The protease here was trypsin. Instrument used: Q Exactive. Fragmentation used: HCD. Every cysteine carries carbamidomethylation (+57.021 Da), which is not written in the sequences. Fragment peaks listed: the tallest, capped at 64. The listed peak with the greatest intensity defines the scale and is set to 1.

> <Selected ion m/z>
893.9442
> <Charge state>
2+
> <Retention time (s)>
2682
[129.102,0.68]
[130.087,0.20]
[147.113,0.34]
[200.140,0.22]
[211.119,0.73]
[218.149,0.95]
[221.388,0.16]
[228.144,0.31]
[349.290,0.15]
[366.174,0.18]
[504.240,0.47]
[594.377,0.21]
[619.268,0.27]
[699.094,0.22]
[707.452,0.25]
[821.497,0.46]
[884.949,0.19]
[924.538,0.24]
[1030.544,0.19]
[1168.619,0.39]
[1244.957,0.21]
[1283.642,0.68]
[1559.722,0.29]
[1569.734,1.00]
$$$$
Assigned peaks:
147.113: y1+ +K
218.149: y2+ +A
504.240: y6+
619.268: y7+ +D
1559.722: y16+
228.144: b2+ +AR
594.377: b6+
707.452: b7+ +L
821.497: b8+ +N
1168.619: b11+ +MTD
1283.642: b12+ +D
1569.734: b16+
129.102: y1-H2O+
130.087: y1-NH3+
200.140: y2-H2O+
211.119: b2-NH3+
Top hit: ARPVGILNMTDDGGGDAK (90%)
PTMs: none | Chemical formula: C73H123N23O27S | Monoisotopic mass: 1785.8679 Da | Mass error: +3.3 ppm | Share of listed intensity explained: 83% | Bonds covered: 8 of 17 | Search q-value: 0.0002 | Observed mass: 1785.874 Da